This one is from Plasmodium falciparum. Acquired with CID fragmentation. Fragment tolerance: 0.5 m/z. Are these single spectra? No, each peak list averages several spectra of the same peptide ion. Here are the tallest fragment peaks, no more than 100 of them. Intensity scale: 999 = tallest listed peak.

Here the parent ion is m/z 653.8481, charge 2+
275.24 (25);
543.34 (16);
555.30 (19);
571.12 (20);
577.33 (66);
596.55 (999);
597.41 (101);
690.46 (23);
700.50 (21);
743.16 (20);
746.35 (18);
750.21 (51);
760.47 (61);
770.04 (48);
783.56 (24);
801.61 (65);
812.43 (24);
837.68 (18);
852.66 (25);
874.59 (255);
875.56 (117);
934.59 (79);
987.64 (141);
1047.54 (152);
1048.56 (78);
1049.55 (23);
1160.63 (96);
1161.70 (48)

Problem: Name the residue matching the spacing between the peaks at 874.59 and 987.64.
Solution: A residue mass of 113.08, that of leucine or isoleucine (L/I), matches the observed gap of 113.05.

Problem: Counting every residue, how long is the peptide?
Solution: 11 amino acid residues.

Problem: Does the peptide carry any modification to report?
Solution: No.

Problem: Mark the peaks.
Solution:
y7	874.59
y8	987.64
y10++	596.55
b8	934.59
b9	1047.54
b10	1160.63
y7 isotope	875.56
b9 isotope	1048.56
b10 isotope	1161.70

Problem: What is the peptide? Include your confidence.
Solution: DGFIDKEEIIK [secure]

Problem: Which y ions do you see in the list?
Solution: y7, y8 and y10.

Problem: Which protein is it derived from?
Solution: Endoplasmic reticulum-resident calcium binding protein (ERC, Q8IIR7), residues 227 to 237.